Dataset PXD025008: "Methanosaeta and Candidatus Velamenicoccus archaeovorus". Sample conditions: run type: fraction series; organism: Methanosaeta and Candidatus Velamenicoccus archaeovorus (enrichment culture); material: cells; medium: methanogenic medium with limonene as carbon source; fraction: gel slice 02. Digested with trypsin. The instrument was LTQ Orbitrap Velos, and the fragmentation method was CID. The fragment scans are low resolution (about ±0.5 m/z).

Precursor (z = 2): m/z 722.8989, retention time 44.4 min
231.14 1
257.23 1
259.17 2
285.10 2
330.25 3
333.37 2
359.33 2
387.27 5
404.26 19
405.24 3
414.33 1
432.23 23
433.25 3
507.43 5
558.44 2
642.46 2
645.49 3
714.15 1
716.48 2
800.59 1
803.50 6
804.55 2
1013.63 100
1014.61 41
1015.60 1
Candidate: FGAGVPISASGNIVR
Assignment confidence: 0.99
PTMs: none | Chemical formula: C64H105N19O19 | Mass error: -0.1 ppm | Matched intensity: 93% | Bonds covered: 6 of 14 | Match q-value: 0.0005 | Neutral mass: 1443.783 Da | Residues whose order the peaks leave open: F1-G4, P6-I7, S8-A9, G11-N12, I13-R15
Assignments:
| m/z | ion |
|---|---|
| 333.37 | b4 |
| 387.27 | y3 |
| 404.26 | a5 |
| 414.33 | b5-H2O |
| 432.23 | b5 |
| 433.25 | b5 M+1 |
| 507.43 | y10²⁺ |
| 558.44 | y5 |
| 642.46 | b7 |
| 645.49 | y6 |
| 800.59 | b9 |
| 803.50 | y8 |
| 804.55 | y8 M+1 |
| 1013.63 | y10 |
| 1014.61 | y10 M+1 |